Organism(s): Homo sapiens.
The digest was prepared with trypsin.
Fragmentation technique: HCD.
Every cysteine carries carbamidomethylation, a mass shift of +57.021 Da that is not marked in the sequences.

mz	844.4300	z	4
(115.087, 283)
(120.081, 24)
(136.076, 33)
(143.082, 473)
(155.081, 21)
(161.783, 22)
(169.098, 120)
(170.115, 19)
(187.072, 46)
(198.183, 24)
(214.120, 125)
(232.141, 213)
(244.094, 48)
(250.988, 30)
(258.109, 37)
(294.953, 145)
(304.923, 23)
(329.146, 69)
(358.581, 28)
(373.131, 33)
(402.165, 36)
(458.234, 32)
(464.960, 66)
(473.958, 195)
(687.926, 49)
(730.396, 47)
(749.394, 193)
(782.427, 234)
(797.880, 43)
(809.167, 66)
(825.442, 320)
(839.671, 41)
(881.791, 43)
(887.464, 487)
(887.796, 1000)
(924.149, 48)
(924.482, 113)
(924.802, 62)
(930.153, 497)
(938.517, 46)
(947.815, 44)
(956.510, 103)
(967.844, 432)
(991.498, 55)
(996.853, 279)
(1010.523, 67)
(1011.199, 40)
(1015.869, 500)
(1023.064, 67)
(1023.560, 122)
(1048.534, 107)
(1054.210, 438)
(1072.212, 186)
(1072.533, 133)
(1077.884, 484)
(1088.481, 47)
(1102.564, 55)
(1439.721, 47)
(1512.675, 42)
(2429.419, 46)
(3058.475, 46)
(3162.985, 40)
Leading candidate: AAADGSLQ(+0.98)WEVGGWRWWGLSRAFTVKPEGR
Reliability: 0.70
Other possibilities: AAADGSLQWEVGGWRWWGLSRAFTVKPEGR isolated at M+1 [0.20]
Protein match: RUS family member 1 (RUSF1, Q96GQ5)
Protein positions: 26-55
Organism: Homo sapiens
Neutral mass: 3373.691 Da
Assigned peaks for the leading candidate:
115.087	a2
120.081	immonium F
143.082	b2
214.120	b3
232.141	y2
244.094	int(ADG)
258.109	int(AAD)
329.146	b4
458.234	y4
730.396	y18 3+
749.394	y19 3+
782.427	y20 3+
825.442	y21 3+
887.464	y22 3+
887.796	y22 3+ isotope
1048.534	b28 3+